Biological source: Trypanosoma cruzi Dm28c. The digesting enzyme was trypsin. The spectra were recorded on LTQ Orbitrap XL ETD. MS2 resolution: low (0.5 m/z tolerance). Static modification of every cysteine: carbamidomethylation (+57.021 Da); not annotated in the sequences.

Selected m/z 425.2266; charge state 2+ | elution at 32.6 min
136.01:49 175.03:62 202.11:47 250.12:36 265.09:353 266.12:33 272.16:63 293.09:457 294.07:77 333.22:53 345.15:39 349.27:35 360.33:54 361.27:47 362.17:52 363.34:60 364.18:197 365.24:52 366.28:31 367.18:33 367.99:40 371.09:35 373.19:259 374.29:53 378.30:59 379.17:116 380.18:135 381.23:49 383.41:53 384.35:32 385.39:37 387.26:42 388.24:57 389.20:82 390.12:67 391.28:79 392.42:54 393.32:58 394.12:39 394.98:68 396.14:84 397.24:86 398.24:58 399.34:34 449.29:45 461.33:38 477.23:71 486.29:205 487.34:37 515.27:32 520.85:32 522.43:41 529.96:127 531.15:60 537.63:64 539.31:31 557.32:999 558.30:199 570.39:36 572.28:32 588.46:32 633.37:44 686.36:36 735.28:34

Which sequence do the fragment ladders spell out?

Precursor record: m/z 425.2266 | charge 2+ | neutral mass 848.439 Da.

Reading from the C-terminal end, the y series starts at water plus a proton (19.018):
y1 175.03: +156.01 = R
y2 272.16: +97.13 = P
y3 373.19: +101.03 = T
y4 486.29: +113.10 = L/I
y5 557.32: +71.03 = A
y6 686.36: +129.04 = E
What remains between the final y ion and the whole peptide (MH+)? 163.09 = Y

Reading the b ions from the N-terminus, with a proton (1.007) as the start:
b2 293.09: +292.08 = a gap that may be E + Y (this step gives no order)
b3 364.18: +71.09 = A
b4 477.23: +113.05 = L/I
Beyond the last b ion, up to the whole peptide (MH+, less water): 354.21 = residues left unassigned

The sequence assigned to this spectrum is YEALTPR, and its computed mass is 848.439 Da. Note that the steps do not separate L from I.

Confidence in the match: 0.99
Fragment assignments:
y5 557.32
b2 293.09
a2 265.09
y3 373.19
y4 486.29
y5+i 558.30
b3 364.18
b4 477.23
y2 272.16
y1 175.03
y3+i 374.29
b3+i 365.24
y4+i 487.34
y6 686.36
y5-H2O 539.31